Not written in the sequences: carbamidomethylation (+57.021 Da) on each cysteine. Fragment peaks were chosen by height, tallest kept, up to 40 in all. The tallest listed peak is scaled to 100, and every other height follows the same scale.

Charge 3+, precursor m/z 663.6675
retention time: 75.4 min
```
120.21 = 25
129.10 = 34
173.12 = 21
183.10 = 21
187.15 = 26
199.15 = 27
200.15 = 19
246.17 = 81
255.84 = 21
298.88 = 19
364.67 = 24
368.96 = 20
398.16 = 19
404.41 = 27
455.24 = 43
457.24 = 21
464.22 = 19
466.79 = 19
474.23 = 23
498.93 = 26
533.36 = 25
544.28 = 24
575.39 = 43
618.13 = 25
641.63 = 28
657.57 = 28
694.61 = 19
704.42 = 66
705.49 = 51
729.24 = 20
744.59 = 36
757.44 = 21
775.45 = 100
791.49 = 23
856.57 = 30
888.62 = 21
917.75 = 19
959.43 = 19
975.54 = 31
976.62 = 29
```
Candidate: EASQGALAQASSLAETLDAR (near certain, 99%)
Modified residues: none | Molecular formula: C81H137N25O33 | Monoisotopic mass: 1987.9811 Da | Error: -0.2 ppm | Bonds covered: 10 of 19 | Observed mass: 1987.981 Da | Order not shown by the fragments: E1-A6, L7-Q9, L17-D18, A19-R20
Annotation: a2 (173.12); b2-H2O (183.10); y2 (246.17); b4-H2O (398.16); b5-H2O or b10-H2O++ (455.24); y4-NH3 (457.24); b10++ (464.22); y4 (474.23); b11-H2O++ (498.93); b6 (544.28); y5 (575.39); y6 (704.42); y7-H2O (757.44); y7 (775.45); b9 (856.57); y8 (888.62); y9 (975.54)

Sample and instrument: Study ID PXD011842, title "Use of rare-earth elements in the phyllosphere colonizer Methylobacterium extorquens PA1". Source species: Methylorubrum extorquens PA1. The sample: strain: PA1; material: bacterial cells. The proteins were cleaved with trypsin. These are HCD spectra acquired on Orbitrap Fusion. Fragment tolerance: 0.5 m/z.